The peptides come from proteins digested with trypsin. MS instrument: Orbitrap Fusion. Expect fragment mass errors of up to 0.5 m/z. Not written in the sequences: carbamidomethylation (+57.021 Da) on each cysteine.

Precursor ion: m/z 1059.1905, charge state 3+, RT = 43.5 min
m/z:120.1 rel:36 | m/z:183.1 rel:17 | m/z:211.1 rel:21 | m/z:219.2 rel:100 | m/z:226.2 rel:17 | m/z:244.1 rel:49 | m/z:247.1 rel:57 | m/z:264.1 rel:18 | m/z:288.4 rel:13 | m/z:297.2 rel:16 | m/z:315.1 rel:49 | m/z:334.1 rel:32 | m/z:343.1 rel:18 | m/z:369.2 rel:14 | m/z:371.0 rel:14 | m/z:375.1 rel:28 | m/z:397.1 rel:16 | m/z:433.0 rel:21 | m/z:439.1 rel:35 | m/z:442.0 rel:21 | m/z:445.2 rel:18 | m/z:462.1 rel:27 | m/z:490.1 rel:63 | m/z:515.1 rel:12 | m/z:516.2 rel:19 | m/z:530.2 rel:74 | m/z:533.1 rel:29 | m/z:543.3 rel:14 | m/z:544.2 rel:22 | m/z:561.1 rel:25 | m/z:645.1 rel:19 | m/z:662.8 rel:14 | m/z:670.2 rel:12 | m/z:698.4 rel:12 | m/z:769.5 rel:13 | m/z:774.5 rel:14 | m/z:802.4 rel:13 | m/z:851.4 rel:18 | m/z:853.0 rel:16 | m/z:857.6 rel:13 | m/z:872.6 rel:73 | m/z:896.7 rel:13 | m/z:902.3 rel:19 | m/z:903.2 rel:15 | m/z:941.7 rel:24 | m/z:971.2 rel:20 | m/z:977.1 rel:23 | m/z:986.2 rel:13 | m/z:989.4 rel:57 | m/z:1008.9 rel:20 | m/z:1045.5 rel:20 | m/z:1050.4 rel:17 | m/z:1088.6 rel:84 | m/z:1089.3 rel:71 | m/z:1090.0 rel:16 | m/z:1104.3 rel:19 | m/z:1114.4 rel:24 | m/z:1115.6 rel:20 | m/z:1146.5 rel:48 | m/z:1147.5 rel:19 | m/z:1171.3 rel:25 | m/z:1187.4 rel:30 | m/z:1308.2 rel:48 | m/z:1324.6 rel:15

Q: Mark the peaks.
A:
y4+	530.2
y5+ +D	645.1
y8+ +GSL	902.3
y9+ +S	989.4
y10+ +V	1088.6
y11+ +V	1187.4
y12+ +H	1324.6
y12++	662.8
y18++	1008.9
y19++ +C	1089.3
y20++ +D	1146.5
y21+++ +L	802.4
y23++ +PL	1308.2
y23+++	872.6
b2+ +FV	247.1
b3+ +Q	375.1
b4+ +D	490.1
b5+ +A	561.1
a2+	219.2
a4+	462.1
imm(F)	120.1

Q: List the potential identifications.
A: FVQDAPLLDCAFM[Oxidation]DIVHVVSGSLDNQLR - 99%